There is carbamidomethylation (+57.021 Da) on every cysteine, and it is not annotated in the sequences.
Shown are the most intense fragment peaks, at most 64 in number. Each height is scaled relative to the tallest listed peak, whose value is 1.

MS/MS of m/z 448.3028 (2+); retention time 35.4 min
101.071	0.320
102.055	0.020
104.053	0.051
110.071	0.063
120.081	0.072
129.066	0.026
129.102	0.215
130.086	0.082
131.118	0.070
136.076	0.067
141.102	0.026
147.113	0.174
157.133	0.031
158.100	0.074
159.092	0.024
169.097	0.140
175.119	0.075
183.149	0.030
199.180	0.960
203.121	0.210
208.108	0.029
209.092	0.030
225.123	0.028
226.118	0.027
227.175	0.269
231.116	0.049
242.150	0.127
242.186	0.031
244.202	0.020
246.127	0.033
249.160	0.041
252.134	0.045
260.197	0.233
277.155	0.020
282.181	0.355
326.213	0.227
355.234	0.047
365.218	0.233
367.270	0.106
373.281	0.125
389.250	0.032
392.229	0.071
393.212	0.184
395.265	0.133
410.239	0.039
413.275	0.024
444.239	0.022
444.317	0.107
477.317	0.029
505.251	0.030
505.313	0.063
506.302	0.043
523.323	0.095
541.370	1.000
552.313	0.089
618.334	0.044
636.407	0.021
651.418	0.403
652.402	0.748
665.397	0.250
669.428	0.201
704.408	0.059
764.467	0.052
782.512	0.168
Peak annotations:
147.113	y_1
260.197	y_2
373.281	y_3
444.317	y_4
541.370	y_5
669.428	y_6
782.512	y_7
227.175	b_2
355.234	b_3
523.323	b_5
636.407	b_6
129.102	y_1-H2O
130.086	y_1-NH3
242.186	y_2-H2O
652.402	y_6-NH3
505.313	b_5-H2O
506.302	b_5-NH3
199.180	a_2
141.102	internal-PA-CO
169.097	internal-PA
226.118	internal-QP
242.150	internal-LQ
282.181	internal-PAL
395.265	internal-PALL
410.239	internal-LQPA
101.071	imm Q
Proposed sequence: LLQPALLK - near certain, 98%
Modifications: none
Elemental formula: C43H78N10O10
Monoisotopic mass: 894.5902 Da
Precursor error: +0.9 ppm
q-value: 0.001
Measured neutral mass: 894.591 Da

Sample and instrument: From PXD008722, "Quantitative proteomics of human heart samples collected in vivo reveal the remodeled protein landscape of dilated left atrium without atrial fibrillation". Species sampled: Homo sapiens. Sample details: material: right atrium biopsy; clinical group: mitral valve regurgitation; fraction: 6. Enzyme used for proteolysis: trypsin. Fragmentation: HCD; instrument: Q Exactive.